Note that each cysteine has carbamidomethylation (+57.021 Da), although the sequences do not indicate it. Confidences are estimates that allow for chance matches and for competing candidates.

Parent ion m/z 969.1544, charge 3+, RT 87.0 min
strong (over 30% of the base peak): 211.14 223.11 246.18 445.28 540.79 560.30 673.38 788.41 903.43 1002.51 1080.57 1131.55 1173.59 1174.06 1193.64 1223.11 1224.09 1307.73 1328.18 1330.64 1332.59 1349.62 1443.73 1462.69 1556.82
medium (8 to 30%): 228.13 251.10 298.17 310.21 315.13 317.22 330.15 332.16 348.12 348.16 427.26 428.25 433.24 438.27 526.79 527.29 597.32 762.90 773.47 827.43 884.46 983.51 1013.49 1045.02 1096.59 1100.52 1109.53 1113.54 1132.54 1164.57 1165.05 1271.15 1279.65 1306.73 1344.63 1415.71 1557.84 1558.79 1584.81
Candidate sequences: {"YSPIVQELRDELLW[+31.9898]EVDDLDQAVK": "90%"}
Monoisotopic mass: 2904.4393 Da | Error: +0.7 ppm | Explained intensity: 73% | From protein: Phosphatidylserine decarboxylase (ASPBRDRAFT_49221, A0A1L9U396) | Residues: 4-27 | Taxon: Aspergillus brasiliensis | Measured neutral mass: 2904.441 Da | Order taken from the database: Y1-S2, L8-E11, V23-K24
Annotated peaks: internal PI (211.14), a2 (223.11), internal VQ (228.13), y2 (246.18), b2 (251.10), internal SPI (298.17), internal PIV (310.21), internal DQA (315.13), y3 (317.22), b3-18 (330.15), internal LW[+31.9898] (332.16), internal W[+31.9898]E (348.12), b3 (348.16), y4-18 (427.26), y4-17 (428.25), internal PIVQ (438.27), y4 (445.28), internal QELR (527.29), b5 (560.30), y6 (673.38), y7 (788.41), y8 (903.43), y9 (1002.51), y17^2+ (1045.02), y18-18^2+ (1100.52), y18^2+ (1109.53), y10-18 (1113.54), y10 (1131.55), b19-18^2+ (1164.57), b19-17^2+ (1165.05), b19^2+ (1173.59), y20^2+ (1223.11), y21-17^2+ (1271.15), y21^2+ (1279.65), y22^2+ (1328.18), b11 (1330.64), y11-17 (1332.59), y11 (1349.62), b12 (1443.73), y12 (1462.69), b13 (1556.82), y13-17 (1558.79)

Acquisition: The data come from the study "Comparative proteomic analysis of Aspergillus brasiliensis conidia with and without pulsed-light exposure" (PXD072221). Sample source (organism): Aspergillus brasiliensis CBS 101740. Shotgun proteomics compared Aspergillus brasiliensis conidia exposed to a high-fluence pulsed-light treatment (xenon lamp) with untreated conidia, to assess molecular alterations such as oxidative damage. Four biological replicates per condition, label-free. Sample conditions: strain: CBS 101740; material: conidia; treatment: untreated control; dose: 0 J/cm2. Proteins were proteolysed with trypsin. Source instrument: Q Exactive HF.